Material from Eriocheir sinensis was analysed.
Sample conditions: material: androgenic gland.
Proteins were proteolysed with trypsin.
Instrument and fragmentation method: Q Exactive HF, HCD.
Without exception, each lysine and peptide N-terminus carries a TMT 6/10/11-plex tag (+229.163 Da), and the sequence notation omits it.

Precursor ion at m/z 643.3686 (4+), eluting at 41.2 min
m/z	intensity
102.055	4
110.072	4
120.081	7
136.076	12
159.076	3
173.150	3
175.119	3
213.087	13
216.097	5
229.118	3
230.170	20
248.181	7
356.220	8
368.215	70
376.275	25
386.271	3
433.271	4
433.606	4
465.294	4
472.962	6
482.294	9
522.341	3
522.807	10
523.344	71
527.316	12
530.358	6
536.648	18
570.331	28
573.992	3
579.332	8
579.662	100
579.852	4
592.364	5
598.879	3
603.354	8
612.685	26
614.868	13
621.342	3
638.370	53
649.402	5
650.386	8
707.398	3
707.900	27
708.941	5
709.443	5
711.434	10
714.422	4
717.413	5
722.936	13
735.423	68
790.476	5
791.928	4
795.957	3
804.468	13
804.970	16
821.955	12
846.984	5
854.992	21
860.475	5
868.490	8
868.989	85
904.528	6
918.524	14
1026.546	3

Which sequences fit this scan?
RIPDKQTFYEVPN(deam)FK
How sure: firm

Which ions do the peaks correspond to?
  102.055 Imm-E
  120.081 Imm-F
  136.076 Imm-Y
  213.087 internal PD
  229.118 internal EV
  230.170 cleaved tag
  356.220 b4++
  368.215 y4++
  376.275 y1+
  386.271 b1+
  433.271 b7+++
  433.606 b7+++ M+1
  482.294 b8+++
  523.344 y2+
  536.648 b9+++
  579.662 b10+++
  598.879 b6++
  612.685 b11+++
  621.342 y3-NH3+
  638.370 y3+
  649.402 b7++
  711.434 b4+
  714.422 b8-NH3++
  717.413 y4-H2O+
  722.936 b8++
  735.423 y4+
  795.957 b9-NH3++
  804.468 b9++
  804.970 b9++ M+1
  860.475 b10-NH3++
  868.989 b10++
  918.524 b11++

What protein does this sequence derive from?
Cryptocyanin (A0A0A6ZD98), residues 646 to 660.

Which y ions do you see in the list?
y1, y2, y3 and y4.

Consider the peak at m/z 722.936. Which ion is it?
The ion observed at m/z 722.936 is b8++. It represents the first 8 residues (RIPDKQTF), charge 2+.